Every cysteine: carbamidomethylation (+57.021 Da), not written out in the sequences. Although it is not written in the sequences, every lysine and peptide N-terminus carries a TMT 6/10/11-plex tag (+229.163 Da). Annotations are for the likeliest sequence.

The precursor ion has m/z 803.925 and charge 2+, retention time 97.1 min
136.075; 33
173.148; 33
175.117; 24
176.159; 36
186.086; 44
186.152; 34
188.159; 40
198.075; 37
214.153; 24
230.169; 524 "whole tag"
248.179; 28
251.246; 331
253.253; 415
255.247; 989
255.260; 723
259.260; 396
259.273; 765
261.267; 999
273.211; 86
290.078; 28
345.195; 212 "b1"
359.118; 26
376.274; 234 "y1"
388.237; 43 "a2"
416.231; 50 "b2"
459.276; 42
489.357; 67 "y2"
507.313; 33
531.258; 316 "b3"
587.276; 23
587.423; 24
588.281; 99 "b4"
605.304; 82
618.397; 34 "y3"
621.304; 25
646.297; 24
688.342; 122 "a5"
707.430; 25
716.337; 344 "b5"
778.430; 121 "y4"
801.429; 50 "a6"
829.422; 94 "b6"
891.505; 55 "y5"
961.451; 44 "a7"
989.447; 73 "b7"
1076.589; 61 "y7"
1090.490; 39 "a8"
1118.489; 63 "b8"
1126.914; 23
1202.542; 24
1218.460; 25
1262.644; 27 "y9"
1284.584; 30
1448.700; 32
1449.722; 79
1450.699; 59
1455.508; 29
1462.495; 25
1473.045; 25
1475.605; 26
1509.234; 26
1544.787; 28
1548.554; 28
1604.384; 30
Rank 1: DADGQICELK, probability 99%
Mods: only the fixed ones; Elemental formula: C62[13C]8H117N15[15N]2O23S; Calculated monoisotopic mass: 1605.8438 Da; Bonds covered: 9 of 9; Taxon: Mytilus galloprovincialis

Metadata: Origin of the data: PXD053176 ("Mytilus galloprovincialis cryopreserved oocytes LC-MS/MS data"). Sample source (organism): Mytilus galloprovincialis. Sample conditions: material: oocytes; multiplexed conditions: seawater control, DMSO 1.5 M, ethylene glycol 1.5 M, each cryoprotectant with flash freezing or monitored slow freezing; fraction: 1. Digest: trypsin. Instrument | LTQ Orbitrap Elite.